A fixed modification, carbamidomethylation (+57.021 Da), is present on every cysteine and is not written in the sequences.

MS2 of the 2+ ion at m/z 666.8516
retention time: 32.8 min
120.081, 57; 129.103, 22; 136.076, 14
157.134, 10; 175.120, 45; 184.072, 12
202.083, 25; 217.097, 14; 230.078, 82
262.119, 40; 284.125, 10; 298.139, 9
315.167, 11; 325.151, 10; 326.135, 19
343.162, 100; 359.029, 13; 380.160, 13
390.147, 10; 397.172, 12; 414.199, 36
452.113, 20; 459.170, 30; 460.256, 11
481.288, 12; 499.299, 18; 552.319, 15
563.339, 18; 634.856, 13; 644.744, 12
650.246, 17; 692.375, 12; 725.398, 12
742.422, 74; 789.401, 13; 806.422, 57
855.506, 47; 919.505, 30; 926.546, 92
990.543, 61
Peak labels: {"y1 +R": 175.12, "y4 +LM(ox)K": 563.34, "y5 +E": 692.38, "y6 +N": 806.42, "y7 +I": 919.51, "y7²⁺": 460.26, "y8 +A": 990.54, "y9²⁺ +I": 552.32, "b2 +ND": 230.08, "b3 +I": 343.16, "b4 +A": 414.20, "y6-CH4SO": 742.42, "y6-NH3": 789.40, "y7-CH4SO": 855.51, "y8-CH4SO": 926.55, "b3-H2O": 325.15, "b3-NH3": 326.14, "b4-NH3": 397.17, "a2": 202.08, "a3": 315.17, "precursor-CH4SO²⁺": 634.86}
Candidate peptides:
1. NDIAINELM(ox)KR [secure, 99%]
Modifications: oxidation on M9
Molecular formula: C55H97N17O19S
Mass error: +1.4 ppm
Source protein: 26S proteasome non-ATPase regulatory subunit 7 (PSMD7, P51665)
Precursor neutral mass: 1331.689 Da
Order not fixed by the main ion series: N1-D2, L8-K10

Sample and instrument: In terms of species, the sample is from Homo sapiens. Digestion of the proteins employed trypsin. Fragmented using HCD.